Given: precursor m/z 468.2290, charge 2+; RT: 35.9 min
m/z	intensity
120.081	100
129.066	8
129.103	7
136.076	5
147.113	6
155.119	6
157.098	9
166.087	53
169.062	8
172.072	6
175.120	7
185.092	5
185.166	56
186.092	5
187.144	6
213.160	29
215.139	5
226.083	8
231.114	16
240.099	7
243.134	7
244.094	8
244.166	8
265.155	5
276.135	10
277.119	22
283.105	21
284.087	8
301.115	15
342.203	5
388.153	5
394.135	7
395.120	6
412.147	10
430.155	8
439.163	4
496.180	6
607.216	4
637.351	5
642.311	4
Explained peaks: y_1 +F at 166.087, b_2 +VL at 213.160, b_3 +E at 342.203, b_6 +GNE at 642.311, y_2-H2O at 276.135, y_2-NH3 at 277.119, a_2 at 185.166, internal GN at 172.072, internal LE-CO at 215.139, internal NE-H2O at 226.083, internal LE at 243.134, internal NE at 244.094, internal EGN-H2O at 283.105, internal EGN at 301.115, internal EGNE at 430.155, immonium F at 120.081
Proposed peptide: VLEGNEQF, probable
Error: +4.1 ppm; Share of listed intensity explained: 69%; Specificity: one end was not made by the enzyme; Order taken from the database: V1-L2, G4-E6

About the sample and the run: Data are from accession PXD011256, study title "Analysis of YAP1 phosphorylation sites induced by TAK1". Source organism: Homo sapiens. Recorded for this sample: strain: HEK293T; material: cells; genotype: Flag-YAP with HA-TAK1 kinase-dead overexpression; extract: anti-Flag immunoprecipitate (YAP). Proteolysis: trypsin. Acquired on LTQ Orbitrap Elite with HCD.